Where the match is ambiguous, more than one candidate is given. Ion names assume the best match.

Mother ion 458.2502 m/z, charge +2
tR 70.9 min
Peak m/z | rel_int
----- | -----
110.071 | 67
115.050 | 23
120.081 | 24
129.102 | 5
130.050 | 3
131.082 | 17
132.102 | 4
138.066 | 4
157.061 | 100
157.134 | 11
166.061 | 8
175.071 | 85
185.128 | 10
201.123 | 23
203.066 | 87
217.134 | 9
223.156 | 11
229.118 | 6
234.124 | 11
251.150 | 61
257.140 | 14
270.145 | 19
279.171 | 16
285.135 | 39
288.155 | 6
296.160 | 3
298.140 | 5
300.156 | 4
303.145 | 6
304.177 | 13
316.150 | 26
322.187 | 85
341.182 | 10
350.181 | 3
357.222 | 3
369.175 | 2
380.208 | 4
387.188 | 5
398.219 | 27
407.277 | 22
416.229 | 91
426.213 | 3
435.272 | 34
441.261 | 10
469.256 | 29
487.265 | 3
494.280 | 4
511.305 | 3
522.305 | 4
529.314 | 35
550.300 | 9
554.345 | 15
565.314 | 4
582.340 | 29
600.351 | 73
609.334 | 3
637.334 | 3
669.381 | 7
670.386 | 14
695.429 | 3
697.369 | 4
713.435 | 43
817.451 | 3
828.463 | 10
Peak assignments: 132.102 y1; 279.171 y2; 416.229 y3; 529.314 y4; 600.351 y5; 713.435 y6; 357.222 y6^2; 828.463 y7; 203.066 b2; 316.150 b3; 387.188 b4; 637.334 b6; 398.219 y3-18; 511.305 y4-18; 298.140 b3-18; 369.175 b4-18; 175.071 a2; 288.155 a3; 609.334 a6; 157.134 internal LA-28; 185.128 internal LA; 201.123 internal DL-28; 223.156 internal LH-28; 229.118 internal DL; 251.150 internal LH; 257.140 internal HF-28; 285.135 internal HF; 300.156 internal DLA; 322.187 internal ALH; 435.272 internal LALH; 469.256 internal ALHF; 110.071 H immonium; 120.081 F immonium
Sequences that fit: {"SDLALHFL": "confident, 99%"}
Chemical formula: C43H66N10O12
Calculated monoisotopic mass: 914.4862 Da
Explained intensity: 72%
Backbone bonds with an ion: 7 of 7
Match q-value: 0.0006
Protein: T-complex protein 1 subunit delta (CCT4, P50991)
Residues: 310-317
Organism: Homo sapiens
Order not fixed by the main ion series: none

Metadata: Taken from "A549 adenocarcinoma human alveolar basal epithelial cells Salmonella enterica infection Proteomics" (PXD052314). The study's record names Escherichia coli and Homo sapiens. The sample: strain: A549; material: cells. Protease digestion: not performed. Setup: Orbitrap Exploris 480, HCD.